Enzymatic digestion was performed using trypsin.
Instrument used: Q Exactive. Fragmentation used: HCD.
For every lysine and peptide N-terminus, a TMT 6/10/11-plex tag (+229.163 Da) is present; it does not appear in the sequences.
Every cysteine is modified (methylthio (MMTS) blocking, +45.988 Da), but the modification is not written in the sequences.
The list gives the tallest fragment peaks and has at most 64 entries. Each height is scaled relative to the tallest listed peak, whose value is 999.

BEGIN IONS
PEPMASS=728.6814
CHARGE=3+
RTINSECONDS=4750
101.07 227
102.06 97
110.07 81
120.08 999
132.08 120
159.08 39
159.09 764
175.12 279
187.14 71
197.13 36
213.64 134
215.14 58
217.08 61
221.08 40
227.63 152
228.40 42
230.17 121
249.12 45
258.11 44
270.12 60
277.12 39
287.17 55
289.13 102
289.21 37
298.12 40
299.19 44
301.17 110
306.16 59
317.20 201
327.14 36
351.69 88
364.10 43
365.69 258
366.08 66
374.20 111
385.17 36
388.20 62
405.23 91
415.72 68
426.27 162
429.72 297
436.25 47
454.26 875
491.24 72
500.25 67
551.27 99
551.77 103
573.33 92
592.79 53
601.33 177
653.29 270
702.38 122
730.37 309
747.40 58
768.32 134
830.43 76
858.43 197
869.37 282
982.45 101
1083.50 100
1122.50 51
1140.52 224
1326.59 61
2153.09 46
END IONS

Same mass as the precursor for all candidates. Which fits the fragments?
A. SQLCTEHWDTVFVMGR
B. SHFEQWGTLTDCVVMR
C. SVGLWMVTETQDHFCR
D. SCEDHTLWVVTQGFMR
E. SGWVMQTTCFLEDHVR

Option B, SHFEQWGTLTDCVVMR. b and y ion matches: 3 for A, 20 for B, 2 for C, 3 for D and 2 for E.

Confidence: confident
Ions assigned: {"y1+": 175.12, "y2+": 306.16, "y3+": 405.23, "y5+": 653.29, "y6+": 768.32, "y7+": 869.37, "y8+": 982.45, "y9+": 1083.50, "y10+": 1140.52, "y11+": 1326.59, "b1+": 317.20, "b2+": 454.26, "b2++": 227.63, "b3+": 601.33, "b3++": 301.17, "b4+": 730.37, "b4++": 365.69, "b5+": 858.43, "b5++": 429.72, "b7++": 551.27, "y2-NH3+": 289.13, "y3-NH3+": 388.20, "y10-H2O+": 1122.50, "b2-H2O+": 436.25, "b8-H2O++": 592.79, "a1+": 289.21, "a2+": 426.27, "a3+": 573.33, "a4+": 702.38, "a5+": 830.43, "int. GT": 159.08, "int. TL-CO": 187.14, "int. TL-H2O": 197.13, "int. TL": 215.14, "int. TD": 217.08, "int. FE-CO": 249.12, "int. EQ": 258.11, "int. FE": 277.12, "int. DCV": 364.10, "int. TDC": 366.08, "immonium Q": 101.07, "immonium E": 102.06, "immonium H": 110.07, "immonium F": 120.08, "immonium W": 159.09, "cleaved tag": 230.17, "b7++ iso1": 551.77}